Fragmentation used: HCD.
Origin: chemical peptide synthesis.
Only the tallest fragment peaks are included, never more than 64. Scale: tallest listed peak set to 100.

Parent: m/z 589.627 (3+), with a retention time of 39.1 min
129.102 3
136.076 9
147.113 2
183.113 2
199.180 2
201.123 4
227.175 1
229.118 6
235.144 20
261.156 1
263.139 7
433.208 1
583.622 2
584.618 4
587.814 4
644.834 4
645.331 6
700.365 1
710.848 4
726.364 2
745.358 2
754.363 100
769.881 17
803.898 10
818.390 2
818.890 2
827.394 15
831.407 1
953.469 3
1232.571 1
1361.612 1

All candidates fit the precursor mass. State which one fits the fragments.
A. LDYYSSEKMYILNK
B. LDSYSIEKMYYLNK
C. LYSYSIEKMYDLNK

Option B, LDSYSIEKMYYLNK.

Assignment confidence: near certain
Fragment ions:
129.10  y(1)-H2O
136.08  imm Y
147.11  y(1)
201.12  a(2)
229.12  b(2)
261.16  y(2)
583.62  precursor-H2O^3
644.83  y(10)^2
645.33  y(10)^2 isotope
700.37  y(5)
726.36  y(11)^2
769.88  y(12)^2
818.39  y(13)-H2O^2
818.89  y(13)-H2O^2 isotope
827.39  y(13)^2
831.41  y(6)